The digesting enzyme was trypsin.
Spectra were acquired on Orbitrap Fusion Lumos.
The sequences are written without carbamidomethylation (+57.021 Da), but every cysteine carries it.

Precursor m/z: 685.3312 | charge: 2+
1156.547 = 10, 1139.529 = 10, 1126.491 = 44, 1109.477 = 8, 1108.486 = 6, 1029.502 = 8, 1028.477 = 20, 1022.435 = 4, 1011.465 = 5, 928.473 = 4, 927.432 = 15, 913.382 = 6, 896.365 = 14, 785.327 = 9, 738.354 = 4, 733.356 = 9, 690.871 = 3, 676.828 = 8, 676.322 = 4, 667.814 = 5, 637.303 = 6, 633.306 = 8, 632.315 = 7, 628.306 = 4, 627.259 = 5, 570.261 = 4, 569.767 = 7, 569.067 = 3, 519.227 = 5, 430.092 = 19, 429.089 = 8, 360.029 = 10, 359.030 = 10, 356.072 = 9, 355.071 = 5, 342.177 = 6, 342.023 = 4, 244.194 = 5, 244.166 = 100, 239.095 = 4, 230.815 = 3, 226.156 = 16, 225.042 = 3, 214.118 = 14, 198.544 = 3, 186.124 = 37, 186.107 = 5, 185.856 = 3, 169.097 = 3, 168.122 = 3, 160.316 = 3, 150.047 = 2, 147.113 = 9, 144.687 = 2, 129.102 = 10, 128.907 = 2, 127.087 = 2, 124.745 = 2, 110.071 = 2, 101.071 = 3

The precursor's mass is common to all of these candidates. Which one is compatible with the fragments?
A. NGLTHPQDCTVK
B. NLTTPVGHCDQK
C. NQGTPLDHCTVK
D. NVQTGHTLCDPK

Answer: D
b and y ions that find a matching peak: 2 for A, 2 for B, 2 for C and 15 for D.

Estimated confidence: 99%
Assigned peaks:
- imm. Q, 101.071
- imm. H, 110.071
- y_1-H2O, 129.102
- y_1, 147.113
- a_2, 186.124
- b_2, 214.118
- y_2-H2O, 226.156
- y_2, 244.166
- b_3, 342.177
- y_4, 519.227
- y_10-H2O 2+, 569.767
- y_10-NH3 2+, 570.261
- y_11 2+, 628.306
- y_5, 632.315
- b_6, 637.303
- precursor-H2O 2+, 676.322
- y_6, 733.356
- b_7, 738.354
- y_8, 927.432
- b_9, 1011.465
- y_9, 1028.477
- b_10-H2O, 1108.486
- b_10-NH3, 1109.477
- b_10, 1126.491
- y_10-NH3, 1139.529
- y_10, 1156.547